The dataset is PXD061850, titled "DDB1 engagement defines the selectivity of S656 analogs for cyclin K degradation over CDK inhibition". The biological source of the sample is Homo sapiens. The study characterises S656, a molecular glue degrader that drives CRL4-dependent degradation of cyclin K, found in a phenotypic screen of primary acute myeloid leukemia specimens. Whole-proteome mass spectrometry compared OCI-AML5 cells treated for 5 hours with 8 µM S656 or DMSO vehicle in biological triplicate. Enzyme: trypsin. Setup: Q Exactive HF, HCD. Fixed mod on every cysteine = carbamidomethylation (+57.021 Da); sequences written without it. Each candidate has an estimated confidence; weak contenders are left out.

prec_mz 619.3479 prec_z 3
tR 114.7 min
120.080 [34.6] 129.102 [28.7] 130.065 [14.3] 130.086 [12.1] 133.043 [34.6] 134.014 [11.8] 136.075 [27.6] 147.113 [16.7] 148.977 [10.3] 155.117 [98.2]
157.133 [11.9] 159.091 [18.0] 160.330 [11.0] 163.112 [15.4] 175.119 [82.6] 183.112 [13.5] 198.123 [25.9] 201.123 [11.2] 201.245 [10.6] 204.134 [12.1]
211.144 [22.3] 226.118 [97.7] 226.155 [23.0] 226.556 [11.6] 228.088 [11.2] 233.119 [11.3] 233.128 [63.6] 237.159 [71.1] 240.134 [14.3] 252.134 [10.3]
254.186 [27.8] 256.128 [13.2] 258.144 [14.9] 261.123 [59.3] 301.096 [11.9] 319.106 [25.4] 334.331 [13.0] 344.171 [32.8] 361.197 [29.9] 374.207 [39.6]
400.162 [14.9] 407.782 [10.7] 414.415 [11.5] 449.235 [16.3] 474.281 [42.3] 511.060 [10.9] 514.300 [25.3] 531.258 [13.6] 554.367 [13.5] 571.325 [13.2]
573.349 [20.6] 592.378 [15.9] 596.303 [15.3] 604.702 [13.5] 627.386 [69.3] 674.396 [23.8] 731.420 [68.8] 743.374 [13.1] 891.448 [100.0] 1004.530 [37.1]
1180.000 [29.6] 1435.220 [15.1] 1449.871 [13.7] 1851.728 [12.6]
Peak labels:
175.119,y1+ +R
361.197,y2+ +W
474.281,y3+ +L
573.349,y4+ +V
674.396,y5+ +T
731.420,y6+ +G
891.448,y7+ +C
1004.530,y8+ +I
254.186,b2+ +(+26.02)-VK
514.300,b4+ +PY
627.386,b5+ +L
344.171,y2-NH3+
237.159,b2-NH3+
240.134,int(GTV-H2O)
258.144,int(GTV)
301.096,int(CGT-H2O)
319.106,int(CGT)
374.207,int(PYL)
133.043,immonium C(cam)
136.075,immonium Y
159.091,immonium W
Best hit: (+26.02)-VKPYLPQICGTVLWR
Confidence: fairly confident
Mods: an acetaldehyde adduct on the N-terminus
Theoretical neutral mass: 1855.0178 Da
Mass error: +2.2 ppm
Intensity explained: 47%
Backbone bonds with an ion: 11 of 14
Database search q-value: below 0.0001
Protein's organism: Homo sapiens
Order taken from the database: V1-K2, P3-Y4, P6-Q7